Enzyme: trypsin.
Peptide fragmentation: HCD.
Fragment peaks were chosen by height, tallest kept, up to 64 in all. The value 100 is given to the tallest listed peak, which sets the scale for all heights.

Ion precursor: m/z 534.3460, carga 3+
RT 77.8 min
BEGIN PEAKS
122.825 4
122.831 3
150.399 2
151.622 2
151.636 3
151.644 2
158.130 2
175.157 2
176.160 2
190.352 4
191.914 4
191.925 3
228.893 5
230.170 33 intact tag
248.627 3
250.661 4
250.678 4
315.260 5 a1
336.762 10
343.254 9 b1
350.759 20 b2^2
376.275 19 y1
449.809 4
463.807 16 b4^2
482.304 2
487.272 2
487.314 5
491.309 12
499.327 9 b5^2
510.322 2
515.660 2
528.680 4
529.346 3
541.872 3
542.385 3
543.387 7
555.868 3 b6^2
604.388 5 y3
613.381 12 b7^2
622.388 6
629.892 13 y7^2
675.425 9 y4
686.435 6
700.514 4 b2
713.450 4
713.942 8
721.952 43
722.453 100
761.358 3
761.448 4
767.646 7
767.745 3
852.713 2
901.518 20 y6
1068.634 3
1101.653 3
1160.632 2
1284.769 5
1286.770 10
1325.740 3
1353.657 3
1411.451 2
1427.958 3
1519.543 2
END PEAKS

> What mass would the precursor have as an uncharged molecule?
With 1.00728 as the proton mass, (m/z − 1.00728) × 3 = 1600.016 Da.

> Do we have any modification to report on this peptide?
Yes. Mods: a TMT 6/10/11-plex tag on the N-terminus, a TMT 6/10/11-plex tag on K2 and a TMT 6/10/11-plex tag on K8.

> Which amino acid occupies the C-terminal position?
K, that is, lysine.

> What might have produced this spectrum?
[TMT6plex]-IK[TMT6plex]PEALDK[TMT6plex], 0.99

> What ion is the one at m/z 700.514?
The peak at m/z 700.514 comes from b2, that is, the first 2 residues (IK), charge 1+.

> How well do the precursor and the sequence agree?
The calculated m/z comes out at 534.3462, for an error of -0.4 ppm.

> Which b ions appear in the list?
b1, b2, b4, b5, b6 and b7.

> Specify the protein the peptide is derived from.
PTS system mannose-specific EIIAB component (manX, A0A0D6U8M1), residues 128 to 135.